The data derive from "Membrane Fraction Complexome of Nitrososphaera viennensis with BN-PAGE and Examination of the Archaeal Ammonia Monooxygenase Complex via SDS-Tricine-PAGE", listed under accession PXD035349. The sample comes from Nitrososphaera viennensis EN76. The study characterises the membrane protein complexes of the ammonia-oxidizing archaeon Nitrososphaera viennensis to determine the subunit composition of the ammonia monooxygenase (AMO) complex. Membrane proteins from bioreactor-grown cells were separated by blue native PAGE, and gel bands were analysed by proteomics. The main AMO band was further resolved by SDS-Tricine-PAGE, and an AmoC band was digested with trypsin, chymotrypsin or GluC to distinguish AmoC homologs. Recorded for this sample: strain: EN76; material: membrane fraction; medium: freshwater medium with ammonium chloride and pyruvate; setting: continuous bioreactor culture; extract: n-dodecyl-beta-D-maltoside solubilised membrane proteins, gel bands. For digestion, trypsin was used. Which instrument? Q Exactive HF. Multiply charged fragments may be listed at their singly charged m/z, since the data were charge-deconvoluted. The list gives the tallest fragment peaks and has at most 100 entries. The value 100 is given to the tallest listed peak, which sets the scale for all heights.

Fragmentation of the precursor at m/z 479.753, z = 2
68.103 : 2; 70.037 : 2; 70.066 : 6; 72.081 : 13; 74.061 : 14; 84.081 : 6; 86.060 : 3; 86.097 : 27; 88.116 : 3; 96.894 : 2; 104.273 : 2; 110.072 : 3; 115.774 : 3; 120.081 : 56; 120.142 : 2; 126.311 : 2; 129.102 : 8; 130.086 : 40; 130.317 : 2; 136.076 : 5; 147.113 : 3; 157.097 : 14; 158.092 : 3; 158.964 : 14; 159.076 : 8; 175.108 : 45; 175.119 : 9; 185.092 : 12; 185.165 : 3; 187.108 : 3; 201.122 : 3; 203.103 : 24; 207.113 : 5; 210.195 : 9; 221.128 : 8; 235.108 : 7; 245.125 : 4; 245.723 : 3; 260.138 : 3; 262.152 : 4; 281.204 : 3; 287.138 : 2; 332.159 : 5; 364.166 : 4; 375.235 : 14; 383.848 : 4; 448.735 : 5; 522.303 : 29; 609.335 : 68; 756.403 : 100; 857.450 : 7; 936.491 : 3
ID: TTFSFISR (99%)
PTMs: none; Elemental formula: C44H67N11O13; Calculated monoisotopic mass: 957.4920 Da; Matched intensity: 69%; Source protein: Uncharacterized protein (NVIE_022620, A0A060HIW9)
Assigned peaks: 74.061 a1, 86.097 imm L/I, 120.081 imm F, 158.092 y1-NH3, 175.108 a2, 175.119 y1, 185.092 b2-H2O, 201.122 int IS, 203.103 b2, 207.113 int FS-CO, 235.108 int FS, 245.125 y2-NH3, 262.152 y2, 332.159 b3-H2O, 375.235 y3, 522.303 y4, 609.335 y5, 756.403 y6, 857.450 y7